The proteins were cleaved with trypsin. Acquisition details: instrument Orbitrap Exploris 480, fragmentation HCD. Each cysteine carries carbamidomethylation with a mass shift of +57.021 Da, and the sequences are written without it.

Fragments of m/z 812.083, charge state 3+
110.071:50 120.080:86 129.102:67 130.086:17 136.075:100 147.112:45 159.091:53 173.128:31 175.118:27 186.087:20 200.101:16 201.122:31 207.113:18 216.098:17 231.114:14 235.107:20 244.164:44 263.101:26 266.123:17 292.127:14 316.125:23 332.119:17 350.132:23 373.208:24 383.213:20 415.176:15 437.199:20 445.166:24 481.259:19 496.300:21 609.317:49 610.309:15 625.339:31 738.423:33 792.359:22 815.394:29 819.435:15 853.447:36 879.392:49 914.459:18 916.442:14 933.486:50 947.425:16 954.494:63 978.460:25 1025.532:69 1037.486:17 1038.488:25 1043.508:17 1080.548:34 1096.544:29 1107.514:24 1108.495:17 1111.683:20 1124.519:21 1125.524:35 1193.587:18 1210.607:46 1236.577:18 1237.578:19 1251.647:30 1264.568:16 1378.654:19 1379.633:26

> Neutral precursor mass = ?
2433.227 Da; that is (m/z − 1.00728) times 3.

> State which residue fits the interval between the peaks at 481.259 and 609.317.
The spacing of 128.058 matches glutamine (Q), whose residue mass is 128.059.

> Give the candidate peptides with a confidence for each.
- VMIHQPLGGYQGQATDIEIHAR, probability 99%

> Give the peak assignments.
Imm-H: 110.071
Imm-Y: 136.075
y1: 175.118
b2: 231.114
y3: 383.213
b4: 481.259
y4: 496.300
b5: 609.317
y5: 625.339
y6: 738.423
y7: 853.447
b9: 933.486
y8: 954.494
y9: 1025.532
y19-17^2+: 1037.486
b10: 1096.544
y11-17: 1193.587
y11: 1210.607

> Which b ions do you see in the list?
b2, b4, b5, b9 and b10.

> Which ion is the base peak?
The signal at m/z 136.075 is annotated Imm-Y: the immonium ion of tyrosine.

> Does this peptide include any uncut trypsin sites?
Missed sites: 0.